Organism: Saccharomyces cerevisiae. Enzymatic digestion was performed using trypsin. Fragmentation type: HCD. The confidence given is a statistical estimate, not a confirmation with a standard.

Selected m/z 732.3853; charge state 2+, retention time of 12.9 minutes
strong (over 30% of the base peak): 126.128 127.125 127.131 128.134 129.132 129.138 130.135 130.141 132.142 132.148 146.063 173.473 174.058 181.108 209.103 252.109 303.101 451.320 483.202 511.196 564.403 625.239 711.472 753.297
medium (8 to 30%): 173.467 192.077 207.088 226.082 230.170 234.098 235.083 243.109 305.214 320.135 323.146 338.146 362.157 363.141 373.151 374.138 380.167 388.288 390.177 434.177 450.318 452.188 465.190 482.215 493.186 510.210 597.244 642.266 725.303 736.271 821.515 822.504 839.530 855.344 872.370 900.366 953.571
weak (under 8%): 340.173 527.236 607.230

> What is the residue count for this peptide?
Its length is 9 residues.

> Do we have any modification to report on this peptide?
Yes. Modification entry: acetylation on the N-terminus and an iTRAQ 8-plex tag on K9.

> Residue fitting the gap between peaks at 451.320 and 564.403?
The spacing of 113.083 matches leucine or isoleucine (L/I), whose residue mass is 113.084.

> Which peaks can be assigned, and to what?
* 451.320 = y1
* 564.403 = y2
* 711.472 = y3
* 839.530 = y4
* 953.571 = y5
* 174.058 = b1
* 303.101 = b2
* 374.138 = b3
* 511.196 = b4
* 625.239 = b5
* 753.297 = b6
* 900.366 = b7
* 821.515 = y4-H2O
* 822.504 = y4-NH3
* 493.186 = b4-H2O
* 607.230 = b5-H2O
* 736.271 = b6-NH3
* 146.063 = a1
* 483.202 = a4
* 597.244 = a5
* 725.303 = a6
* 872.370 = a7
* 320.135 = internal EAH-H2O
* 323.146 = internal AHN
* 338.146 = internal EAH
* 380.167 = internal HNQ
* 390.177 = internal NQF
* 452.188 = internal EAHN
* 527.236 = internal HNQF
* 305.214 = tag ion

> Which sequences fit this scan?
(+42.01)-MEAHNQFLK(+304.21)
Confidence in the match: high, 99%

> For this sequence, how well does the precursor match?
Compared with the calculated m/z (732.3845), the error amounts to +1.0 ppm.

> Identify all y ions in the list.
y1, y2, y3, y4 and y5.